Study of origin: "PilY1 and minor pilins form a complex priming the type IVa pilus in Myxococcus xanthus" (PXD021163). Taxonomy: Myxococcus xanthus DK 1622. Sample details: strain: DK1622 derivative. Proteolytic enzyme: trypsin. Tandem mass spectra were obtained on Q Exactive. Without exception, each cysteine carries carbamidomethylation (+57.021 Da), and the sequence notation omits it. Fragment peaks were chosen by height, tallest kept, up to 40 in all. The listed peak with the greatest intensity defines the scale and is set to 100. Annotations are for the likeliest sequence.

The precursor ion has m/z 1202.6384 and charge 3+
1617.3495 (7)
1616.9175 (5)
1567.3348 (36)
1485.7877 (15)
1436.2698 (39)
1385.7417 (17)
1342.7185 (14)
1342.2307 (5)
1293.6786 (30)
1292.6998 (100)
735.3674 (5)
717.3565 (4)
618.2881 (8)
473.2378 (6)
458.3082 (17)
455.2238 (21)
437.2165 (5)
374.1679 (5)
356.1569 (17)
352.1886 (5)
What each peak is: b5-H2O 356.1569; b5 374.1679; b6-H2O 455.2238; y4 458.3082; b6 473.2378; b7-H2O 618.2881; b8-H2O 717.3565; b8 735.3674; y23 2+ 1292.6998; y24 2+ 1342.2307; y25 2+ 1385.7417; y26 2+ 1436.2698; y28 2+ 1567.3348
Best hit: SGGATVYVTSVPQFNTTEQRGEALLAQVKDIVAR, 0.60
Precursor neutral mass: 3604.893 Da